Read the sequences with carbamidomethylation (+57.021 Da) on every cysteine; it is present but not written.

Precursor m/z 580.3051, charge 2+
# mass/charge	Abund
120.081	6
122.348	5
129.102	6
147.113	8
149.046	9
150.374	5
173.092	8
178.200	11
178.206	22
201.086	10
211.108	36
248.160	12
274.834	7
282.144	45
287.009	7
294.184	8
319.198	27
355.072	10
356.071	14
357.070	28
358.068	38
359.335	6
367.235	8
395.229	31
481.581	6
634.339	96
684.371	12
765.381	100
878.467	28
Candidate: LN[Ammonia-loss]ALMSEVATK
Estimated confidence: 75%
Precursor neutral mass: 1158.596 Da
Fragment matches: y7 765.381, y6 634.339, b3 282.144, b2 211.108, b4 395.229, y8 878.467, y3 319.198, y2 248.160, a4 367.235, internal AT 173.092, y1 147.113, y1-18 129.102

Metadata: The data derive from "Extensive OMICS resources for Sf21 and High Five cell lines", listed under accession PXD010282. The study's record names Spodoptera frugiperda and Trichoplusia ni. Sample details: strain: High Five; material: cells; extract: tryptic peptides, high pH reversed-phase prefractionated; method: MaxQuant Andromeda peak list, HCD FTMS. Digestion: trypsin. These are deconvoluted peaks, so an ion of higher charge, the precursor included, can appear at its 1+ m/z.